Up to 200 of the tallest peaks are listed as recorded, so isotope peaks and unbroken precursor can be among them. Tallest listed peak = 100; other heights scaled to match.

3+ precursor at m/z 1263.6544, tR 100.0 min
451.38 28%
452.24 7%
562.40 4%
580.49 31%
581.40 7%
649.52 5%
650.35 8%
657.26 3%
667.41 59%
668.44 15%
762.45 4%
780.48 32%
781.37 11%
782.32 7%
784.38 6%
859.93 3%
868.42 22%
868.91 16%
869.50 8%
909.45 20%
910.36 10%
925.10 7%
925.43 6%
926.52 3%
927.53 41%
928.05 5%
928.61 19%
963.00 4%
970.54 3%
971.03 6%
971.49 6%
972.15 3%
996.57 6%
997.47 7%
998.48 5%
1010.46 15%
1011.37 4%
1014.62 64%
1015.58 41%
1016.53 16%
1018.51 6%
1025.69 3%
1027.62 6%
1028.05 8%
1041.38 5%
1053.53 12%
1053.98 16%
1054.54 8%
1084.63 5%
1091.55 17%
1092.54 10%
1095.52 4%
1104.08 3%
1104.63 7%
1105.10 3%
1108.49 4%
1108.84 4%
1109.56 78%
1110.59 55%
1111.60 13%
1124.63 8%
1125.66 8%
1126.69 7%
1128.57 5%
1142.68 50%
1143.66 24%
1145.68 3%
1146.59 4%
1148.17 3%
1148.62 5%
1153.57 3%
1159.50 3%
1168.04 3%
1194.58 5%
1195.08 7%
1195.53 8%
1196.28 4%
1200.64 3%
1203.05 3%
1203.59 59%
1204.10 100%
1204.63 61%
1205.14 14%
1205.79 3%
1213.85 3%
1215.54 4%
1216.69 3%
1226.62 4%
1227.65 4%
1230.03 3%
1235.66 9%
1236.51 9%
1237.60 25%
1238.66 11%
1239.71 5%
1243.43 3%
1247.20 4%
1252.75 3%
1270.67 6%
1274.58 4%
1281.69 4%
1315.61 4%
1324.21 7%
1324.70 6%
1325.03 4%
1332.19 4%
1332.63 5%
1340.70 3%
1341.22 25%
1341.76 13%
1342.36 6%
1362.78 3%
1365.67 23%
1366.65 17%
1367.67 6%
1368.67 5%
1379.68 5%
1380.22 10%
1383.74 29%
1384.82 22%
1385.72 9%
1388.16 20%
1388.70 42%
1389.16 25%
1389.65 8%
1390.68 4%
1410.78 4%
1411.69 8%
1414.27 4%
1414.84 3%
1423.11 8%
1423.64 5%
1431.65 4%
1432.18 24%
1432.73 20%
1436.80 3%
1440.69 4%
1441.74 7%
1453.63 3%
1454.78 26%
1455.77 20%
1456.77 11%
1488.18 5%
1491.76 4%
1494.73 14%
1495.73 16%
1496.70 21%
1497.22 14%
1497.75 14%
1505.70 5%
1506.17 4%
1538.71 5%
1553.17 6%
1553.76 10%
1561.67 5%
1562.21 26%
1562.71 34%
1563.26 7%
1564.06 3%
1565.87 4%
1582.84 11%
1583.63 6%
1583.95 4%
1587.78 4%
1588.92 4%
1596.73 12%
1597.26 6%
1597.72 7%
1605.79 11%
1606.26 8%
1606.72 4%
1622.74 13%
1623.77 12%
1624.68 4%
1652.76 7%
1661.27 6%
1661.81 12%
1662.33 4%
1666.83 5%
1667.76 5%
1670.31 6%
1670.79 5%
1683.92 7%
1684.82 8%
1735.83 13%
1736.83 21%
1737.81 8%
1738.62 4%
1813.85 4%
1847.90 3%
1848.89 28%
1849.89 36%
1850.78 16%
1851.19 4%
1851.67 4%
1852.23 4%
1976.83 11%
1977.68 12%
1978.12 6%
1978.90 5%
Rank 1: [TMTpro]-SEEMQTVQQEQLLQETQALQQSFLSEK[TMTpro]
Probability correct: 99%
Not ruled out: -
Mods: a TMTpro tag on the N-terminus and a TMTpro tag on K27
Formula: C150[13C]14H268N38[15N]4O57S
Calculated mass: 3787.9435 Da
Mass error: -0.6 ppm
Bonds covered: 21 of 26
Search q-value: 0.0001
Measured neutral mass: 3787.941 Da
Order not fixed by the main ion series: S1-Q5, Q14-E15
Interpreted peaks: 451.38 is y1 | 580.49 is y2 | 667.41 is y3 | 780.48 is y4 | 927.53 is y5 | 1014.62 is y6 | 1142.68 is y7 | 1270.67 is y8 | 1383.74 is y9 | 1454.78 is y10 | 1582.84 is y11 | 1683.92 is y12 | 971.03 is y14++ | 1028.05 is y15++ | 1148.17 is y17++ | 1340.70 is y20++ | 909.45 is b5 | 1010.46 is b6 | 1109.56 is b7 | 1237.60 is b8 | 1365.67 is b9 | 1494.73 is b10 | 1622.74 is b11 | 1735.83 is b12 | 1848.89 is b13 | 1053.98 is b15++ | 1203.59 is b18++ | 1388.16 is b21++ | 562.40 is y2-H2O | 762.45 is y4-H2O | 996.57 is y6-H2O | 1124.63 is y7-H2O | 1125.66 is y7-NH3 | 1436.80 is y10-H2O | 1565.87 is y11-NH3 | 1091.55 is b7-H2O | 1605.79 is b11-NH3 or b25++ | 452.24 is y1 isotope | 581.40 is y2 isotope | 668.44 is y3 isotope | 910.36 is b5 isotope | 1011.37 is b6 isotope | 1015.58 is y6 isotope | 1110.59 is b7 isotope | 1126.69 is y7-NH3 isotope | 1143.66 is y7 isotope | 1238.66 is b8 isotope | 1366.65 is b9 isotope | 1384.82 is y9 isotope | 1455.77 is y10 isotope | 1623.77 is b11 isotope | 1684.82 is y12 isotope | 1849.89 is b13 isotope

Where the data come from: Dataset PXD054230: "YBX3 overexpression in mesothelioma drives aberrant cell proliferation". The sample was obtained from Homo sapiens. Recorded for this sample: material: cultured cells; mixed conditions: mesothelioma patient-derived cell lines 7T, 8T, 13T and healthy primary control cells. The proteins were cleaved with trypsin. The mass spectrometer used was Orbitrap Fusion Lumos, with CID as the fragmentation method. Low-resolution MS/MS; allow 0.5 m/z on fragment masses.